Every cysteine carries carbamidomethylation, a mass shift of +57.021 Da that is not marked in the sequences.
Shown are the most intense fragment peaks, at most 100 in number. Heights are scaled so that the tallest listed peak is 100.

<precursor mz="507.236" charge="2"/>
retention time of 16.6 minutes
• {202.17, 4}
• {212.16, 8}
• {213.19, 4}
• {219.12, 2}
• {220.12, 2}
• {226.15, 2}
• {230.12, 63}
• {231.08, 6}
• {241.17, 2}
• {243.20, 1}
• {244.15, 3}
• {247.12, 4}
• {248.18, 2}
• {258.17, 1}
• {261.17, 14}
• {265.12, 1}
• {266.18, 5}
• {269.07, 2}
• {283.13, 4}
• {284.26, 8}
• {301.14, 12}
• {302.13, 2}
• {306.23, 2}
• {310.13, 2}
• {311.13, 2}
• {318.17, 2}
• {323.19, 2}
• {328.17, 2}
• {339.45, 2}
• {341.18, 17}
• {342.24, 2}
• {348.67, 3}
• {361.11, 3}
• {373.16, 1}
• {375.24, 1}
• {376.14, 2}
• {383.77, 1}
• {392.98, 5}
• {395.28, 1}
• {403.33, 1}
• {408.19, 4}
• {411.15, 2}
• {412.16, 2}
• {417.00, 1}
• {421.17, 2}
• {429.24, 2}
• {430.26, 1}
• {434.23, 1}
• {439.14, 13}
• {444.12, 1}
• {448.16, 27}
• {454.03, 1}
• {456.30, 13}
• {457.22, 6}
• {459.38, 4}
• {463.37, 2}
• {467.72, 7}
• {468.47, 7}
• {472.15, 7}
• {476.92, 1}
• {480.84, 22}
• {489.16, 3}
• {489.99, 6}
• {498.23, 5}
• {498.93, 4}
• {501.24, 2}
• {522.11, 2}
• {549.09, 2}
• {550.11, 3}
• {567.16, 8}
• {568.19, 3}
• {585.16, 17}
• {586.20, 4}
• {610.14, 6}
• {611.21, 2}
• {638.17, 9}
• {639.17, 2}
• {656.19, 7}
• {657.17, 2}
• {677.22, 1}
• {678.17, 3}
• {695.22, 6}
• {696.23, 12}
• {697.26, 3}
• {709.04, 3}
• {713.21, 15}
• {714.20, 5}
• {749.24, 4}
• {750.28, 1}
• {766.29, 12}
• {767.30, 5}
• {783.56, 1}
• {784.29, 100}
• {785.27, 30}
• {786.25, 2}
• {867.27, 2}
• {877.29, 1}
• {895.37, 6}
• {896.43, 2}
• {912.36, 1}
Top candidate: TQAQEDGHK [high, 99%]
Modified residues: none
Molecular formula: C40H64N14O17
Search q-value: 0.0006
Neutral mass: 1012.457 Da
Order taken from the database: T1-Q2, G7-K9
Fragment annotation: [(784.29, "y7"), (230.12, "b2"), (785.27, "y7 isotope"), (341.18, "y3"), (585.16, "y5"), (713.21, "y6 or b7-NH3"), (439.14, "y4-NH3"), (456.30, "y4"), (696.23, "y6-NH3"), (301.14, "b3"), (766.29, "y7-H2O"), (567.16, "y5-H2O"), (284.26, "y2 or b3-NH3"), (212.16, "b2-H2O"), (656.19, "b6-NH3"), (895.37, "y8-NH3"), (695.22, "y6-H2O"), (266.18, "y2-H2O"), (202.17, "a2"), (283.13, "b3-H2O"), (586.20, "y5 isotope"), (697.26, "y6-NH3 isotope"), (323.19, "y3-H2O"), (411.15, "b4-H2O"), (896.43, "y8-NH3 isotope"), (657.17, "b6-NH3 isotope")]

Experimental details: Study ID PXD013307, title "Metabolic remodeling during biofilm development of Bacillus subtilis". Sample species: Bacillus subtilis subsp. subtilis NCIB 3610 = ATCC 6051 = DSM 10. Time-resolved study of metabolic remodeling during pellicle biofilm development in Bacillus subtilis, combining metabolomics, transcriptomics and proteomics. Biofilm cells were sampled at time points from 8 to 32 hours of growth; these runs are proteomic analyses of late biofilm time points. Protease: trypsin. Peptide fragmentation: HCD. Low-resolution MS/MS; allow 0.5 m/z on fragment masses.